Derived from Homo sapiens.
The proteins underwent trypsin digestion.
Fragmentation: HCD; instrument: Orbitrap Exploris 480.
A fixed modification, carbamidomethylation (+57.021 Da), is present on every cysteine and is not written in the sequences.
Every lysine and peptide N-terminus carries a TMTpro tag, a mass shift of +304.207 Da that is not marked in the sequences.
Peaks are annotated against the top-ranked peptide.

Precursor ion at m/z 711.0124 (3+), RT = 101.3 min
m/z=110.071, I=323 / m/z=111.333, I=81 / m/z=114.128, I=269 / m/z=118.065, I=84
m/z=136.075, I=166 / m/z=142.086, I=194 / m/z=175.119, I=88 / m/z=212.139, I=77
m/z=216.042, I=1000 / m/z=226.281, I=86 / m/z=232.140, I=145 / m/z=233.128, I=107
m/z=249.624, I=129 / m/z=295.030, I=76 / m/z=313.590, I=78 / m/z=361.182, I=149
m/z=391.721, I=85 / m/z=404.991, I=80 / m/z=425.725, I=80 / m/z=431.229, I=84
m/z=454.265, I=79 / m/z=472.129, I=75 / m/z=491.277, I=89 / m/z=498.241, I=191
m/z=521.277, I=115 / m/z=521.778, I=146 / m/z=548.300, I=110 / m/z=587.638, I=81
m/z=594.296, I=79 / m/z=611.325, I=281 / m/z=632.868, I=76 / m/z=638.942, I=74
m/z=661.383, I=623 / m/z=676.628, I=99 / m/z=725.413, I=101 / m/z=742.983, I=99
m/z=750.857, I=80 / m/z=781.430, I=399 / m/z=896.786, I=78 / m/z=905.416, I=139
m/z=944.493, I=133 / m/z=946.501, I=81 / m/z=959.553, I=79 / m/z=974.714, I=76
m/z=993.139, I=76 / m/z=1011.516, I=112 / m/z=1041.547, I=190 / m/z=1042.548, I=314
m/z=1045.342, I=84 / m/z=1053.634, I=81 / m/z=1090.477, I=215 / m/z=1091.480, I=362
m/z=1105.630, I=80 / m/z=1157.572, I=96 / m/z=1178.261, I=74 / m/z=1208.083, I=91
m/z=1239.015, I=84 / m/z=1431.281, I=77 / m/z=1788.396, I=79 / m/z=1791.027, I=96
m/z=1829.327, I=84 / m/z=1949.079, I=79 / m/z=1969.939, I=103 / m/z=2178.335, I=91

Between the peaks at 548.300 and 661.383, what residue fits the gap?
Peak-to-peak difference 113.083; matches leucine or isoleucine (L/I), residue mass 113.084.

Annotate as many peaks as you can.
imm H	110.071
imm Y	136.075
y1	175.119
imm Y(ph)	216.042
y2	232.140
y4²⁺	249.624
y3	361.182
internal PYGL	431.229
b2	491.277
y4	498.241
y9²⁺	521.277
y9²⁺ iso1	521.778
b3	548.300
y5-NH3	594.296
y5	611.325
b4	661.383
y7	781.430
y8	944.493
y9	1041.547
b7	1090.477

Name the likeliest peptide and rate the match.
GEGLY[Phospho]ADPYGLLHEGR, 99%

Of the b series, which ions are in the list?
b2, b3, b4 and b7.

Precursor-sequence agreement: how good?
Error in ppm: +2.2 (calculated m/z 711.0109).

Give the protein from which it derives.
SRC kinase signaling inhibitor 1 (SRCIN1, Q9C0H9), residues 392 to 407.